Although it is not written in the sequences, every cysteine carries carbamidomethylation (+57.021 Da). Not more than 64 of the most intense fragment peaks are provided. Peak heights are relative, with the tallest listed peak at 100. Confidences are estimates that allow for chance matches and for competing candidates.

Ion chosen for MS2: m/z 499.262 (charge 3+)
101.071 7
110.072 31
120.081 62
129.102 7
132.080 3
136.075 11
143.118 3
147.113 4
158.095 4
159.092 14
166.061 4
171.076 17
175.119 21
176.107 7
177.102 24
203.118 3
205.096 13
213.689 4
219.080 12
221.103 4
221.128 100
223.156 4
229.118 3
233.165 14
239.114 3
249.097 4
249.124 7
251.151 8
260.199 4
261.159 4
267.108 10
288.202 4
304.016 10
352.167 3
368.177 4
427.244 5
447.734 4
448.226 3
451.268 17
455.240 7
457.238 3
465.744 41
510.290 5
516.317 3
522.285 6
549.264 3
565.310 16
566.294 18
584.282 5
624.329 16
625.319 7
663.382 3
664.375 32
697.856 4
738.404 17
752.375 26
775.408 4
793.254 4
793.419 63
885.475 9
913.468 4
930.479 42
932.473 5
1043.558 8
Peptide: TFGFLHEVNYLR (99%)
Molecular formula: C71H102N18O18
Intensity explained: 73%
Cleavages seen: 10 of 11
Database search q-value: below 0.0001
Protein: UDP-3-O-acyl-N-acetylglucosamine deacetylase (lpxC, A0AAI8QG40)
Order not shown by the fragments: G3-F4
Peak labels:
imm. H: 110.07
imm. F: 120.08
imm. Y: 136.08
y1-NH3: 158.10
y1: 175.12
int(FG-CO): 177.10
int(FG): 205.10
a2: 221.13
int(LH-CO): 223.16
int(EV): 229.12
int(HE-CO): 239.11
int(HE-H2O): 249.10
b2: 249.12
int(LH): 251.15
int(HE): 267.11
y2: 288.20
int(FGF): 352.17
y3: 451.27
int(GFLH): 455.24
b8-H2O^2+: 457.24
y7^2+: 465.74
y8^2+: 522.29
y4: 565.31
b5: 566.29
y10^2+: 624.33
y5: 664.38
y11^2+: 697.86
y6-H2O: 775.41
y6: 793.42
b8-H2O: 913.47
y7: 930.48
y8: 1043.56
Apparently also in the isolation window: IFLDSYLK [z=2] - y1 147.11, y2 260.20, b2 261.16, y4 510.29, y5 625.32, y6 738.40, y7 885.48

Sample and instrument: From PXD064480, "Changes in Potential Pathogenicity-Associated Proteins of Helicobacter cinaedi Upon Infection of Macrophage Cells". Sample from Helicobacter cinaedi CCUG 18818 = ATCC BAA-847. Bacterial cells lysed in SDS/urea, reduced with DTT, alkylated with iodoacetamide, trypsin digested, StageTip desalted; nanoLC on 50 cm C18 column, Q Exactive HF-X DDA top-15 HCD; Mascot and X! Tandem search. Sample details: strain: ATCC BAA-847. The peptides result from digestion with trypsin.